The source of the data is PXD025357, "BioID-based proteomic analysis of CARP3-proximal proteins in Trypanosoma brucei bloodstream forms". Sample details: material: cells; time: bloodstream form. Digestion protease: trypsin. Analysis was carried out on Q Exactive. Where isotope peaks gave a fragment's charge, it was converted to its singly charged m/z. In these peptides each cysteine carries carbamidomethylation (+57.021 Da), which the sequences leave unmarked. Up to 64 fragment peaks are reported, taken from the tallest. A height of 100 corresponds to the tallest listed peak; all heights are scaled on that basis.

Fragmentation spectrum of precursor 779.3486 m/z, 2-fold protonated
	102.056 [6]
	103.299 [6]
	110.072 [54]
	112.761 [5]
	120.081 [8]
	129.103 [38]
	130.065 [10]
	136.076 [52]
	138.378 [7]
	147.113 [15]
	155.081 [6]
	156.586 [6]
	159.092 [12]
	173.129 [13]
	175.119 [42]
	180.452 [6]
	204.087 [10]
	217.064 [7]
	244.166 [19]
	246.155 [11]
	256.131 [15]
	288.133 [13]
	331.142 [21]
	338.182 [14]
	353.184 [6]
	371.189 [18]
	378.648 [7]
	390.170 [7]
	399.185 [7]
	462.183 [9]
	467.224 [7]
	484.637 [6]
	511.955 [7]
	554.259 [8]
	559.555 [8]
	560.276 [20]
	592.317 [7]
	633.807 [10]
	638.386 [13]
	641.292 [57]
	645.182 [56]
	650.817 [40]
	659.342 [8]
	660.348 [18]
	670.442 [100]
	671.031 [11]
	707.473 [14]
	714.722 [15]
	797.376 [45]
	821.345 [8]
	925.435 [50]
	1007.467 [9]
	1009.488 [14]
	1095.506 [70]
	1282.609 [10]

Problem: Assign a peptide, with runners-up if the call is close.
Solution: (-17.03)-QSSISM(+15.99)QGVSSEYR
Confidence in the match: 99%

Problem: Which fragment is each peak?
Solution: 102.056 is Imm-E; 136.076 is Imm-Y; 175.119 is y1; 338.182 is y2; 371.189 is a4; 399.185 is b4; 467.224 is y3; 554.259 is y4; 641.292 is y5; 797.376 is y7; 925.435 is y8; 1095.506 is y10-CH4SO

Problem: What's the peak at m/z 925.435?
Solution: The ion y8 accounts for m/z 925.435: the last 8 residues (QGVSSEYR), charge 1+.

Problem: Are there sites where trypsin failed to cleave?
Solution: It has none.

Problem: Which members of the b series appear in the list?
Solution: b4.

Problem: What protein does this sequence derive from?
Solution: Microtubule-associated protein 2 (Tb10.v4.0052, Q4FKN8), residues 4819 to 4832 (other genes whose proteins hold it: 2).